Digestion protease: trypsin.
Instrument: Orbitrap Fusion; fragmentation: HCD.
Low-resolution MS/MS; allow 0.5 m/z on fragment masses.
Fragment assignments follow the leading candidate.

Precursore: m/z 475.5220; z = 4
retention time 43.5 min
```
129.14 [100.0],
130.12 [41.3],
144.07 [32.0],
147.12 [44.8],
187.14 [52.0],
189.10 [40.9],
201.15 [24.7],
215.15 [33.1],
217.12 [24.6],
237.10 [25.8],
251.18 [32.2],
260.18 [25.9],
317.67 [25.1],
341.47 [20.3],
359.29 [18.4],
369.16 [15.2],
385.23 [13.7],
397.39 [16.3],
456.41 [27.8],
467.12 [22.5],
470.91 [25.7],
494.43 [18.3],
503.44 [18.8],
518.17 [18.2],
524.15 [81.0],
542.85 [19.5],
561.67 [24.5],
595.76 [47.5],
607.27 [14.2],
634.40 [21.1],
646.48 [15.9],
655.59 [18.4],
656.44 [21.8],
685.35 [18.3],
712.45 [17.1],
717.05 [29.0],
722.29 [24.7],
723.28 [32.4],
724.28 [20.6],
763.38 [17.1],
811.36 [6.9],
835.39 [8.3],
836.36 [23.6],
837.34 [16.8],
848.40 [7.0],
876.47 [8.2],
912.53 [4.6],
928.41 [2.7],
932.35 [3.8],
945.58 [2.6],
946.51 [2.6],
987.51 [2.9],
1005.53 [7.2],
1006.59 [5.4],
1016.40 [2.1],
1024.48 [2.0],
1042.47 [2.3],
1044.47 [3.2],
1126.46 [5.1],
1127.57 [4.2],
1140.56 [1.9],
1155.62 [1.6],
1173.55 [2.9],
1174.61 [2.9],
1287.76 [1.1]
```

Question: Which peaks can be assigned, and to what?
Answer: 147.12 (y1 +K); 260.18 (y2 +I); 359.29 (y3 +V); 634.40 (y5 +FK); 317.67 (y5++); 763.38 (y6 +E); 595.76 (y10++); 717.05 (y12++ +LE); 524.15 (y13+++ +H); 561.67 (y14+++ +L); 217.12 (b2 +DT); 467.12 (b4 +LH); 129.14 (y1-H2O); 987.51 (y8-H2O); 494.43 (y8-H2O++); 811.36 (b14-H2O++); 189.10 (a2); 503.44 (y8++ or b9-H2O++); 876.47 (y7 or b8-H2O)

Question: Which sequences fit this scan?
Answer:
#1 DTLHLEGKELEFKVIK (prob. 99%)

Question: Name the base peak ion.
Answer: The m/z 129.14 peak is y1-H2O, meaning the last residue (K), charge 1+ after loss of water.

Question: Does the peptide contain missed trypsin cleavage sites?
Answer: 2 (after K8 and K13).

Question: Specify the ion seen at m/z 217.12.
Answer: You are looking at b2 at m/z 217.12, which corresponds to the first 2 residues (DT), charge 1+.

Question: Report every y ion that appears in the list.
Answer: y1, y2, y3, y5, y6, y10, y12, y13 and y14.